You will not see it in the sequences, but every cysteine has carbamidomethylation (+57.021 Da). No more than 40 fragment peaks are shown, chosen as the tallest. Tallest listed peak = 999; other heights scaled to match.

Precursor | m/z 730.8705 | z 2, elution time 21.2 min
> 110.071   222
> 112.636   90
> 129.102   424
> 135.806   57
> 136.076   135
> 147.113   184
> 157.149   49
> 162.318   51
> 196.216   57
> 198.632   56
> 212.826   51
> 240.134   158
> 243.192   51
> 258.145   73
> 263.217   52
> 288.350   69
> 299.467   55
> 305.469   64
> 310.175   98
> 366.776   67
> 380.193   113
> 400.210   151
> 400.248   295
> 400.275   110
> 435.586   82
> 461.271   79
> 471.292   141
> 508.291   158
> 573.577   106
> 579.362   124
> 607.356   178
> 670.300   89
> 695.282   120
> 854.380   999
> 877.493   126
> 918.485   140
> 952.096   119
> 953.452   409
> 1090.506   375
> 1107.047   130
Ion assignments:
147.113 → y1 +K
310.175 → y2 +Y
854.380 → y7
953.452 → y8 +V
1090.506 → y9 +H
258.145 → b2 +KE
508.291 → b4 +IH
607.356 → b5 +V
877.493 → b8 +AAQ
129.102 → y1-H2O
695.282 → y5-NH3
240.134 → b2-H2O
579.362 → a5
380.193 → internal EIH
110.071 → immonium H
136.076 → immonium Y
Assignment: KEIHVAAQNCYK [very high, 99%]
Mods: only the fixed ones | Precursor error: +1.5 ppm | Intensity explained: 64% | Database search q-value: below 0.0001

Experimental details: Sample origin: Schistosoma mansoni. Conditions of this sample: material: esophageal fragment; time: adult, 45 days after mouse infection. The sample was digested using trypsin.